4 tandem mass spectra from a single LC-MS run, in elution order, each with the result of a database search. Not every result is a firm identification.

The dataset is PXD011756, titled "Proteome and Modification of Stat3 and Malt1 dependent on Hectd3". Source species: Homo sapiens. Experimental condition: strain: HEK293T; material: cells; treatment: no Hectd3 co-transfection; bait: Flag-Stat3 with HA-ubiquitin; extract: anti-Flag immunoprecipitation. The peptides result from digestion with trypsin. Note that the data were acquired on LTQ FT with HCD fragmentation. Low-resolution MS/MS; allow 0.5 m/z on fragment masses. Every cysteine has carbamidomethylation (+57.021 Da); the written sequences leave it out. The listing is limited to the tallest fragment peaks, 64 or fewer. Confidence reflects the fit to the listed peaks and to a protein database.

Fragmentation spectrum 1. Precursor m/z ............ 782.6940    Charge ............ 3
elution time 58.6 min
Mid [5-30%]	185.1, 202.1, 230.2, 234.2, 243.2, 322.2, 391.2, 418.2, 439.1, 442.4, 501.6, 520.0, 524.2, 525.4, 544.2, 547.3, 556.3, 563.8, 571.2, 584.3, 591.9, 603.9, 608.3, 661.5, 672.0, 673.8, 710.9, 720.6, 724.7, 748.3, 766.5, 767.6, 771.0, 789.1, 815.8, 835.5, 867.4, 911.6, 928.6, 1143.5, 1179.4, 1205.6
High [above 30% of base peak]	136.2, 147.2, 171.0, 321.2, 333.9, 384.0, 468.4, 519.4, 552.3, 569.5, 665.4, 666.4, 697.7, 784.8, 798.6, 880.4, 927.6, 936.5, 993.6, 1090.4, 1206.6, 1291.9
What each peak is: 147.2 = y(1), 234.2 = y(2), 321.2 = y(3), 468.4 = y(4), 569.5 = y(5), 697.7 = y(6), 798.6 = y(7), 927.6 = y(8), 1090.4 = y(9), 1291.9 = y(11), 552.3 = b(5), 665.4 = b(6), 766.5 = b(7), 384.0 = b(7)++, 835.5 = b(8)-H2O, 936.5 = b(9)-H2O, 519.4 = b(10)-H2O++, 136.2 = immonium Y, 666.4 = b(6) iso1, 928.6 = y(8) iso1
Suggested sequence: HGDEIITSTTSNYETQTFSSK
Confidence: 99%
From protein: Pre-mRNA-processing-splicing factor 8 (PRPF8, Q6P2Q9)
Residues whose order the peaks leave open: H1-I5, S8-T10, S11-N12

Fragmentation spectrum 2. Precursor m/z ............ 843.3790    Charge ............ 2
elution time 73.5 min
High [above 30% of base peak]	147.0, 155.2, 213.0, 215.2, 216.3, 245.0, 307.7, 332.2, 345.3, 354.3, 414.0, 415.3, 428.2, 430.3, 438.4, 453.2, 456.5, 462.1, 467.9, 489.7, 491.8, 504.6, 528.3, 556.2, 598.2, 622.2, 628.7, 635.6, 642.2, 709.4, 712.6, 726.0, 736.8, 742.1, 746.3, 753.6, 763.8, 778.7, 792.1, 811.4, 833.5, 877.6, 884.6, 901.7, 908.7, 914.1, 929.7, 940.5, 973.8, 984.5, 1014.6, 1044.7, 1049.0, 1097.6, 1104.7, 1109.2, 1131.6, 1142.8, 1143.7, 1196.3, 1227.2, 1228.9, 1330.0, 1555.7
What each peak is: 746.3 = y(7), 622.2 = b(5), 709.4 = b(6)
Suggested sequence: KSQYDSCAAGLESNR
Confidence: 40%

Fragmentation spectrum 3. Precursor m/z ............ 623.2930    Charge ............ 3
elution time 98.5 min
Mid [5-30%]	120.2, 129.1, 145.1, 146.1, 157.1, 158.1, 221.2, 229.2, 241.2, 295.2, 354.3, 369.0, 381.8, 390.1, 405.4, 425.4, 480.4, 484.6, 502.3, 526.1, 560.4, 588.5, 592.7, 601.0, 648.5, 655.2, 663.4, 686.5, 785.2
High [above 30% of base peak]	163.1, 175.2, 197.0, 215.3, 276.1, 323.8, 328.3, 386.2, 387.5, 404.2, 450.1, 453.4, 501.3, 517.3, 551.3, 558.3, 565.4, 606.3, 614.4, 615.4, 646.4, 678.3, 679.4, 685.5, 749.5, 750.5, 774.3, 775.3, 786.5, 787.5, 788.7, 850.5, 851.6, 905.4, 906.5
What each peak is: 175.2 = y(1), 565.4 = y(4), 678.3 = y(5), 749.5 = y(6), 850.5 = y(7), 276.1 = b(2), 404.2 = b(3), 517.3 = b(4), 646.4 = b(5), 905.4 = b(7), 453.4 = b(7)++, 560.4 = b(9)++, 157.1 = y(1)-H2O, 386.2 = b(3)-H2O, 120.2 = a(1), 774.3 = b(6) or b(13)++, 405.4 = b(3) iso1, 679.4 = y(5) iso1, 750.5 = y(6) iso1, 851.6 = y(7) iso1
Suggested sequence: M[Oxidation]QQLEQMLTALDQM[Oxidation]R
Confidence: 99%
From protein: Signal transducer and activator of transcription 3 (STAT3, P40763)
Residues whose order the peaks leave open: M1-Q2, Q6-M7, D12-M14

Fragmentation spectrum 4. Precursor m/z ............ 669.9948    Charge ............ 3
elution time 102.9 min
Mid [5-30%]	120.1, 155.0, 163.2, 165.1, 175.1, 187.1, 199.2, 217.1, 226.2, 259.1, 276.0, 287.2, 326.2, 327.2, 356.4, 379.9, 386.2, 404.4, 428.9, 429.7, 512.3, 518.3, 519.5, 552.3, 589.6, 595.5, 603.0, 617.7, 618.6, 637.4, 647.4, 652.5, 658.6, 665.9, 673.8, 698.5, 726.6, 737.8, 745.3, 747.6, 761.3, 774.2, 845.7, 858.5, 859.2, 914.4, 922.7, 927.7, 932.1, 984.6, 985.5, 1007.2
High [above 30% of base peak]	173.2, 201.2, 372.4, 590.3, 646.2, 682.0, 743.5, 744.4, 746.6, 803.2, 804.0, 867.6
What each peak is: 175.1 = y(1), 590.3 = y(4), 552.3 = y(9)++, 617.7 = y(10)++, 682.0 = y(11)++, 746.6 = y(12)++, 803.2 = y(13)++, 276.0 = b(2), 646.2 = b(5), 652.5 = b(11)++, 120.1 = a(1), 259.1 = b(2)-NH3 or b(4)++, 774.2 = b(6) or b(13)++, 647.4 = b(5) iso1
Suggested sequence: M[Oxidation]QQLEQMLTALDQMRR
Confidence: 99%
From protein: Signal transducer and activator of transcription 3 (STAT3, P40763)
Residues whose order the peaks leave open: M1-Q2, L8-L11, Q13-R15